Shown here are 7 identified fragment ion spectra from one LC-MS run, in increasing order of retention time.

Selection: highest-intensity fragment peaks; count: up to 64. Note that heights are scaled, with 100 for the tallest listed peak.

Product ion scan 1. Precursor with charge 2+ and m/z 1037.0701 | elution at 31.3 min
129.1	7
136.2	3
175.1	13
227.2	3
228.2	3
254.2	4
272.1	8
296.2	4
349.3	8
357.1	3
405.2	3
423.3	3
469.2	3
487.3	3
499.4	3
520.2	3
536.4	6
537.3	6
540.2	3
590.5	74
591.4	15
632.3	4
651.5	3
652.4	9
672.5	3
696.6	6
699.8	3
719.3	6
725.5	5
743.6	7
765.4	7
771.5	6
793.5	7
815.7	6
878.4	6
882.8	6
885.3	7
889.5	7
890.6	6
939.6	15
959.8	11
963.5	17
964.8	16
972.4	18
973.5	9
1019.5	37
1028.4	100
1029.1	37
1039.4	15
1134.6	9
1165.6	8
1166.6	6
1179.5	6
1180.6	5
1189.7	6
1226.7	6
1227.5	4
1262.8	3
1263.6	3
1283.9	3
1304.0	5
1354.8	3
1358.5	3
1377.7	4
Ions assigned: y1 175.1; y3 349.3; y6 719.3; y10 1134.6; y12 1377.7; b6 696.6; b8 939.6; b11 1226.7; b12 1354.8; b3-H2O 296.2; b7-NH3 793.5; parent-H2O^2+ 1028.4; b11 isotope 1227.5
Candidate: LSLILRNEEASKQLESSR
Estimated probability: 99%
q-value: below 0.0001; Protein: Fragile X messenger ribonucleoprotein 1 (Fmr1, P35922); Species: Mus musculus; Neutral mass: 2072.126 Da; Order not fixed by the main ion series: L1-R6, N7-E8, E9-S11, Q13-E15

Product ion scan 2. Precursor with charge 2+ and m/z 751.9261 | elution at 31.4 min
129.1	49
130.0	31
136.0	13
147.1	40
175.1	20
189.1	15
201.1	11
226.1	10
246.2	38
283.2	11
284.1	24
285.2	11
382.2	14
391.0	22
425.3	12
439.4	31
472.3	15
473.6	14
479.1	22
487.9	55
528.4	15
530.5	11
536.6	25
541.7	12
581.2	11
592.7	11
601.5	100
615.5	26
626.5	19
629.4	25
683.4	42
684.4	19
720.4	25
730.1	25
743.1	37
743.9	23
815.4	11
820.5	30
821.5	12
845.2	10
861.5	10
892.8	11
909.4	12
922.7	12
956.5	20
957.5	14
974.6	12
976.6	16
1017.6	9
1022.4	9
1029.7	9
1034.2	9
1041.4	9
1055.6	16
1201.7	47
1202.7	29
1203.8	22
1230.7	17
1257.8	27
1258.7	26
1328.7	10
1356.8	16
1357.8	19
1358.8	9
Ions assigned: y1 147.1; y2 246.2; y5 626.5; y7 820.5; y8 976.6; y10 1201.7; y10^2+ 601.5; b2 189.1; b6 683.4; b8^2+ 439.4; b9 974.6; b9^2+ 487.9; b11 1257.8; b12 1356.8; y1-H2O 129.1; b9-H2O 956.5; parent-H2O^2+ 743.1; b6 isotope 684.4; y7 isotope 821.5; b9-H2O isotope 957.5; y10 isotope 1202.7; b11 isotope 1258.7
Candidate: TSLPQRPPPPWVK
Estimated probability: 99%
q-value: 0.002; Protein: Protein Shroom3 (Shroom3, Q9QXN0); Species: Mus musculus; Neutral mass: 1501.838 Da; Order not fixed by the main ion series: T1-S2, P4-Q5, P10-W11

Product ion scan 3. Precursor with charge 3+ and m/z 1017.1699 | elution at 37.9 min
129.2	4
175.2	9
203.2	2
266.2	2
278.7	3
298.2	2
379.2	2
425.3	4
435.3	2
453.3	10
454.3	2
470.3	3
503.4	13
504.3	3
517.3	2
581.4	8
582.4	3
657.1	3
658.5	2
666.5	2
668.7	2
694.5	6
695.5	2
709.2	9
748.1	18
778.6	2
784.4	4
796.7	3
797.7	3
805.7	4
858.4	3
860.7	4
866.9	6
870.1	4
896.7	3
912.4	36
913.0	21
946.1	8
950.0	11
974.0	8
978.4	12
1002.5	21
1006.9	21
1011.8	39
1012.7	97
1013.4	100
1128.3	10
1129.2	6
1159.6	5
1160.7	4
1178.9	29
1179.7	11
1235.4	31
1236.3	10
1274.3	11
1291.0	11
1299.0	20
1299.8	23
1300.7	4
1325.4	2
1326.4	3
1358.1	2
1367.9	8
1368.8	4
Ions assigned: y1 175.2; y4 503.4; y13^2+ 748.1; y15^2+ 870.1; y19^2+ 1128.3; y20^2+ 1178.9; y21^2+ 1235.4; y22^2+ 1299.0; y23^2+ 1367.9; y23^3+ 912.4; y24^3+ 950.0; b2 203.2; b4 453.3; b5 581.4; b6 694.5; b22^2+ 1274.3; b3-H2O 298.2; b4-H2O 435.3; a4 425.3; b4 isotope 454.3; y4 isotope 504.3; b5 isotope 582.4; b6 isotope 695.5
Candidate: TTIHQLTMQKEEDTSGYRAQIDNLTR
Estimated probability: 90%
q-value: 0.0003; Protein: Desmoplakin (Dsp, E9Q557); Species: Mus musculus; Neutral mass: 3048.488 Da; Order not fixed by the main ion series: M8-E11, E12-D13, T14-D22, N23-T25

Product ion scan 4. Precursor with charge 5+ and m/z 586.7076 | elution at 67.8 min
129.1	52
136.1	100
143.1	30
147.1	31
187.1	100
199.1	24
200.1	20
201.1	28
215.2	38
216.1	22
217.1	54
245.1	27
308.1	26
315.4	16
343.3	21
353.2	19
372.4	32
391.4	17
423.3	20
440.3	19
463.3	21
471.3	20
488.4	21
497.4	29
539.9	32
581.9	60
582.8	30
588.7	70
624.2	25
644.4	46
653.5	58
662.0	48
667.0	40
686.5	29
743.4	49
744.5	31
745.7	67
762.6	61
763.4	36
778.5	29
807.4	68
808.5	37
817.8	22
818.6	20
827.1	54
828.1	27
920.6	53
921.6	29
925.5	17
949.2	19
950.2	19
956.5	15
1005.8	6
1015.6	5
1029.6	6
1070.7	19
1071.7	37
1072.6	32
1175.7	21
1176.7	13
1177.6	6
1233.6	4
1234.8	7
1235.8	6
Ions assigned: y1 147.1; y9^2+ 471.3; y10^2+ 539.9; y11 1175.7; y12^2+ 662.0; y14^2+ 762.6; y15^2+ 827.1; y17^2+ 949.2; y18^2+ 1005.8; b5 497.4; b6 644.4; b7 807.4; b8 920.6; y1-H2O 129.1; y2-NH3 201.1; b9-H2O 1015.6; b22-H2O^2+ 1234.8; Y immonium 136.1; b7 isotope 808.5; b8 isotope 921.6; y11 isotope 1176.7
Candidate: KPTGLFYLLDEESNFPHATSHTLLAK
Estimated probability: 90%
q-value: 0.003; Protein: Unconventional myosin-IXb (Myo9b, Q9QY06); Species: Mus musculus; Neutral mass: 2928.502 Da; Order not fixed by the main ion series: K1-L5, D10-E11, S13-N14, A18-A25

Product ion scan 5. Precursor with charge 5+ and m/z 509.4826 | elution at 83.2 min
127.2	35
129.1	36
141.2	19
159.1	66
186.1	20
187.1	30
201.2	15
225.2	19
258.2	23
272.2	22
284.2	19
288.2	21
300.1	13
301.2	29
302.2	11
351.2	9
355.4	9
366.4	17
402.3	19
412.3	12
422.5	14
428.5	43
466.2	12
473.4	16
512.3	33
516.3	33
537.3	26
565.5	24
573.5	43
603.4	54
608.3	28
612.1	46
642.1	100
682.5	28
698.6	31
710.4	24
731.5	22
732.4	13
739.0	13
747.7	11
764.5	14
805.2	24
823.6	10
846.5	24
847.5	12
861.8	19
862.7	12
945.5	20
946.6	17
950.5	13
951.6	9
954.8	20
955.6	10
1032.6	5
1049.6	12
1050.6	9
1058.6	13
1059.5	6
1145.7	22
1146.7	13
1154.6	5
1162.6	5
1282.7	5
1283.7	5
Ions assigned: y3 402.3; y4 516.3; y5 603.4; y6 731.5; y6^2+ 366.4; y7 846.5; y8 945.5; y8^2+ 473.4; y9 1058.6; y10 1145.7; y10^2+ 573.5; y11 1282.7; y11^2+ 642.1; y11^3+ 428.5; y12^2+ 698.6; y12^3+ 466.2; y14^2+ 805.2; y14^3+ 537.3; y15^2+ 861.8; y17^2+ 954.8; y18^3+ 682.5; b9 1049.6; y2-NH3 272.2; y13-H2O^2+ 739.0; b9-NH3 1032.6; a2 258.2; W immonium 159.1; y6 isotope 732.4; y7 isotope 847.5; b9 isotope 1050.6; y9 isotope 1059.5; y10 isotope 1146.7; y11 isotope 1283.7
Candidate: VWNVHSVLNVLHSLVDKSNINR
Estimated probability: 99%
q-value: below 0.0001; Protein: Eukaryotic translation initiation factor 3 subunit L (Eif3l, Q8QZY1); Species: Mus musculus; Neutral mass: 2542.377 Da; Order not fixed by the main ion series: V1-V4, S6-V7, I20-R22

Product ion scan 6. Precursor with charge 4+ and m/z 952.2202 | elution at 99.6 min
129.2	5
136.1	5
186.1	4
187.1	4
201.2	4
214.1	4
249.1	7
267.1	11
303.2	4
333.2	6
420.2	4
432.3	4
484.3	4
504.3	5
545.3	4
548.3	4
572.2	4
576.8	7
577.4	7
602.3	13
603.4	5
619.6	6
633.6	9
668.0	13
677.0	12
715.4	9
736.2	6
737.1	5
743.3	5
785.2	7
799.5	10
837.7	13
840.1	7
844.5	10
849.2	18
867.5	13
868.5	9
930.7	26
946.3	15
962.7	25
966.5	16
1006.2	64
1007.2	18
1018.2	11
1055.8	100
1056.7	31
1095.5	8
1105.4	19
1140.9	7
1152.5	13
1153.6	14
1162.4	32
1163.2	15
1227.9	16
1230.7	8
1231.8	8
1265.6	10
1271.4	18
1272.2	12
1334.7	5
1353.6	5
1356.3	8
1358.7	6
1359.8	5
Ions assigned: y2 303.2; y4 545.3; y5 602.3; y6 715.4; y7 844.5; y10 1230.7; y11 1358.7; y14^2+ 837.7; y16^2+ 962.7; y17^2+ 1006.2; y18^2+ 1055.8; y19^2+ 1105.4; y20^2+ 1162.4; y21^2+ 1227.9; y22^2+ 1271.4; y24^2+ 1356.3; b2 267.1; b8 867.5; b9 966.5; b10 1095.5; b10^2+ 548.3; b11 1152.5; b11^2+ 576.8; b12 1265.6; b12^2+ 633.6; b13^2+ 677.0; b15^2+ 799.5; b16^2+ 849.2; b2-H2O 249.1; b13-H2O 1334.7; b13-H2O^2+ 668.0; y20-NH3^2+ or y20-H2O^2+ 1153.6; Y immonium 136.1; y5 isotope 603.4; b8 isotope 868.5; y10 isotope 1231.8; y11 isotope 1359.8
Candidate: EHPVSGPYVEGLSMNVVSSYSDIQSWLELGNKQR
Estimated probability: 99%
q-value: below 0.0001; Protein: Kinesin-like protein KIF14 (Kif14, L0N7N1); Species: Mus musculus; Neutral mass: 3804.852 Da; Order not fixed by the main ion series: E1-H2, P3-Y8, S19-Y20, S21-I23, S25-L27, N31-K32, Q33-R34

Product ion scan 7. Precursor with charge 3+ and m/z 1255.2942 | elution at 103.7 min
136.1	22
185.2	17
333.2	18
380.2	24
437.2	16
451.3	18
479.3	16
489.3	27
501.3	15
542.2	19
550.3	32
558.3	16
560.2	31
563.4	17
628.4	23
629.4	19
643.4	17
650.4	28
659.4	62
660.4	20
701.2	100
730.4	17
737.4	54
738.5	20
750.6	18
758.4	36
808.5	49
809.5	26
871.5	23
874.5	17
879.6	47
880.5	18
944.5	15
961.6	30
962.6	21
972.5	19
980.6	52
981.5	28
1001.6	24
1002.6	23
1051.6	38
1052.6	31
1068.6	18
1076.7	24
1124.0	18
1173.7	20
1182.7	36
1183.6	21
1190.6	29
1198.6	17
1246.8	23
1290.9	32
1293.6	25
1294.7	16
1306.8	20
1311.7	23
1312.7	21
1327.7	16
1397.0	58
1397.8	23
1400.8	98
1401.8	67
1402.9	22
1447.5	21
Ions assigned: y3 333.2; y5 489.3; y8 730.4; y10 874.5; y11 961.6; y12 1076.7; y13 1190.6; y15 1400.8; y15^2+ 701.2; y23^3+ 808.5; y25^2+ 1290.9; y27^2+ 1397.0; y28^2+ 1447.5; b5 560.2; b7 758.4; b8 871.5; b9 972.5; b19^2+ 1068.6; b21^2+ 1182.7; b5-H2O 542.2; b10-H2O 1051.6; y7 or b6 659.4; b21-H2O^2+ or y13-NH3 1173.7; y11 isotope 962.6; b10-H2O isotope 1052.6; y15 isotope 1401.8
Candidate: AEDEDVVLTPDGTREFLTFEVPLNDSGSAGLGVSVK
Estimated probability: 90%
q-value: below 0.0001; Protein: Partitioning defective 3 homolog (Pard3, Q99NH2); Species: Mus musculus; Neutral mass: 3762.861 Da; Order not fixed by the main ion series: A1-D5, P10-D11, G12-T13, R14-F19, E20-V21, P22-L23, G27-S28, A29-L31, G32-V33, S34-K36

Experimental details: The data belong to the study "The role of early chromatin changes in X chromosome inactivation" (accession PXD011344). Sampled organism(s): Mus musculus. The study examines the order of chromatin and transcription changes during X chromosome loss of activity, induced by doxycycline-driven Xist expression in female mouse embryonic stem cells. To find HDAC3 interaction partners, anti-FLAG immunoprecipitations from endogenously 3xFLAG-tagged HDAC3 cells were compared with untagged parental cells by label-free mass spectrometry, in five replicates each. Sample details: strain: TX1072 female embryonic stem cell line or derived clone; material: embryonic stem cell nuclear extract; extract: anti-FLAG immunoprecipitation, on-bead digest. Digested with trypsin. MS instrument: Orbitrap Fusion | fragmentation: HCD. Fragment m/z values are accurate only to about 0.5.